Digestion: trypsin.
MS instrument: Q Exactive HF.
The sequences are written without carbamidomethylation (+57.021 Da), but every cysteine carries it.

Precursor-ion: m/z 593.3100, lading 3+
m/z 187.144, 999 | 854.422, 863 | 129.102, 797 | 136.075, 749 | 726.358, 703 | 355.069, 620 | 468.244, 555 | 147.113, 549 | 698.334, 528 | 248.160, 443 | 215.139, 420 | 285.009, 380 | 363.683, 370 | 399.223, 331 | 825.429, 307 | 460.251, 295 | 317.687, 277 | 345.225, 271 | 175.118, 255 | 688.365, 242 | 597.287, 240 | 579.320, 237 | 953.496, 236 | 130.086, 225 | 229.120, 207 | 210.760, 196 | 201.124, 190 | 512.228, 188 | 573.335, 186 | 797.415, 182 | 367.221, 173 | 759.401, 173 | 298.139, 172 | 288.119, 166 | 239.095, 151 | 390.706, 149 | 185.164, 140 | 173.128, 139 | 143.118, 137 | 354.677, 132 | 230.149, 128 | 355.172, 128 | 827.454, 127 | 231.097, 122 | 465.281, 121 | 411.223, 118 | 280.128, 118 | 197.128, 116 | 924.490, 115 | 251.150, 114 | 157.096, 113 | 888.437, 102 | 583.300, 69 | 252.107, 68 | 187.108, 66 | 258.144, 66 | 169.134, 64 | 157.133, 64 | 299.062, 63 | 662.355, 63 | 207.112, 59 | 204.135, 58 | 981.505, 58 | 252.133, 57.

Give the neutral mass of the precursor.
That works out to 1776.908 Da: (m/z − 1.00728) × 3.

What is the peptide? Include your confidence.
TLIHNM[+15.9949]VVGVTEGYTK, probability 99%

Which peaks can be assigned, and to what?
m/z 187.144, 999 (a2) | 854.422, 863 (y8) | 129.102, 797 (y1-H2O) | 136.075, 749 (imm Y) | 726.358, 703 (b6) | 355.069, 620 (?) | 468.244, 555 (y4) | 147.113, 549 (y1) | 698.334, 528 (y6) | 248.160, 443 (y2) | 215.139, 420 (b2) | 285.009, 380 (?) | 363.683, 370 (b6++) | 399.223, 331 (?) | 825.429, 307 (b7) | 460.251, 295 (?) | 317.687, 277 (?) | 345.225, 271 (?) | 175.118, 255 (?) | 688.365, 242 (?) | 597.287, 240 (y5) | 579.320, 237 (b5) | 953.496, 236 (y9) | 130.086, 225 (y1-NH3) | 229.120, 207 (?) | 210.760, 196 (?) | 201.124, 190 (VT internal) | 512.228, 188 (IHNM[+15.9949] internal) | 573.335, 186 (?) | 797.415, 182 (?) | 367.221, 173 (?) | 759.401, 173 (?) | 298.139, 172 (?) | 288.119, 166 (TEG internal) | 239.095, 151 (?) | 390.706, 149 (?) | 185.164, 140 (?) | 173.128, 139 (VT-CO internal) | 143.118, 137 (?) | 354.677, 132 (b6-H2O++) | 230.149, 128 (y2-H2O) | 355.172, 128 (b6-NH3++) | 827.454, 127 (?) | 231.097, 122 (TE internal) | 465.281, 121 (b4) | 411.223, 118 (y3) | 280.128, 118 (?) | 197.128, 116 (b2-H2O) | 924.490, 115 (b8) | 251.150, 114 (IH internal) | 157.096, 113 (VG internal) | 888.437, 102 (?) | 583.300, 69 (?) | 252.107, 68 (HN internal) | 187.108, 66 (?) | 258.144, 66 (GVT internal) | 169.134, 64 (?) | 157.133, 64 (?) | 299.062, 63 (?) | 662.355, 63 (b6-CH4SO) | 207.112, 59 (?) | 204.135, 58 (?) | 981.505, 58 (?) | 252.133, 57 (?).

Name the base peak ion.
At m/z 187.144: a2, corresponding to the first 2 residues (TL), charge 1+, minus CO.

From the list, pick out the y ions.
y1, y2, y3, y4, y5, y6, y8 and y9.

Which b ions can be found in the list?
b2, b4, b5, b6, b7 and b8.

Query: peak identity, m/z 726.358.
It is b6 at m/z 726.358: the first 6 residues (TLIHNM), charge 1+.